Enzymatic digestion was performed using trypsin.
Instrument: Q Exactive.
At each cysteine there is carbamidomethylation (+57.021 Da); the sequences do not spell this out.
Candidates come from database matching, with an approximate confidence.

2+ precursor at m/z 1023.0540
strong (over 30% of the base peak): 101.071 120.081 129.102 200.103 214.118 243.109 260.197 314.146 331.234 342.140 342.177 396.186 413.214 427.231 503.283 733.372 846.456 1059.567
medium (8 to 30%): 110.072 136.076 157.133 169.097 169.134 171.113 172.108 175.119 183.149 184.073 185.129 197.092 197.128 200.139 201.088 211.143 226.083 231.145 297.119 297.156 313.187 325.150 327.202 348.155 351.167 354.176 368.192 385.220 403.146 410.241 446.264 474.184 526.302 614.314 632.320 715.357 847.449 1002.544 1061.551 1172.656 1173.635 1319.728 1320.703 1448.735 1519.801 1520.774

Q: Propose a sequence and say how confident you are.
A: VNQAIAEFLGGVLTEGDAKL (near certain)

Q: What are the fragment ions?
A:
* 101.071 = Imm-Q
* 120.081 = Imm-F
* 157.133 = AI-CO internal
* 171.113 = LG internal
* 172.108 = QA-CO internal
* 185.129 = AI internal
* 197.092 = b2-NH3
* 200.103 = QA internal
* 200.139 = AK internal
* 201.088 = AE internal
* 214.118 = b2
* 243.109 = NQ internal
* 260.197 = y2
* 313.187 = QAI internal
* 314.146 = NQA internal
* 325.150 = b3-NH3
* 327.202 = LGGV internal
* 331.234 = y3
* 342.177 = b3
* 348.155 = AEF internal
* 385.220 = a4
* 396.186 = b4-NH3
* 403.146 = TEGD internal
* 413.214 = b4
* 427.231 = NQAI internal
* 446.264 = y4
* 503.283 = y5
* 526.302 = b5
* 614.314 = y6-H2O
* 632.320 = y6
* 715.357 = y7-H2O
* 733.372 = y7
* 846.456 = y8
* 1002.544 = y10
* 1059.567 = y11
* 1172.656 = y12
* 1319.728 = y13
* 1519.801 = y15

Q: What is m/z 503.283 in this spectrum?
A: m/z 503.283 is y5: the last 5 residues (GDAKL), charge 1+.

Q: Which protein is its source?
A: Epoxide hydrolase (NCU00350, Q7RZL5), residues 353 to 372.